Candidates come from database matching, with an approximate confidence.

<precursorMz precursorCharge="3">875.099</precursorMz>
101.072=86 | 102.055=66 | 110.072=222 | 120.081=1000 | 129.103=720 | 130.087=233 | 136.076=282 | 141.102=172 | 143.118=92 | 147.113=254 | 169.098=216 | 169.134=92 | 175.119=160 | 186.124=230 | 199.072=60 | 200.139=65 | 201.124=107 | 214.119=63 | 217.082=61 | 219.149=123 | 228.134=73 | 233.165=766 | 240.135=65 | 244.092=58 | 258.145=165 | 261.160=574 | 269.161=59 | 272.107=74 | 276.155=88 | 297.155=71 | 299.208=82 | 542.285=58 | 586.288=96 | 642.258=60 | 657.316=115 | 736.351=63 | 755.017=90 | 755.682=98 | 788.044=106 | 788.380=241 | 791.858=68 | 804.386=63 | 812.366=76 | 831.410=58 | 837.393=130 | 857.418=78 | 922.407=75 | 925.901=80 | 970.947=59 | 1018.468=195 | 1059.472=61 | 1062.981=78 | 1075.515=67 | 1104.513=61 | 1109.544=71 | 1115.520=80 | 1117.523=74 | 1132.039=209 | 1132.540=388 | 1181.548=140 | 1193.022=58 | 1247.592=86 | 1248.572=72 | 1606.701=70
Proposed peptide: IFVGGIK[Carboxymethyl]EDTEEYNLRDYFEK (speculative)
Measured neutral mass: 2622.275 Da
Annotation:
  102.06 E immonium
  120.08 F immonium
  129.10 y1-H2O
  130.09 y1-NH3
  136.08 Y immonium
  147.11 y1
  199.07 int DT-H2O
  200.14 int NL-CO
  214.12 int VGG
  217.08 int DT
  228.13 int NL
  233.17 a2
  258.15 y2-H2O
  261.16 b2
  276.16 y2
  586.29 y4
  837.39 y20+++
  857.42 y6
  925.90 y14++

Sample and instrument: The study covers Escherichia coli and Homo sapiens. Recorded for this sample: strain: HEK-293; material: cells; method: Q Exactive, data-dependent HCD, unlabeled. Digestion enzyme: trypsin. Fragmented by HCD.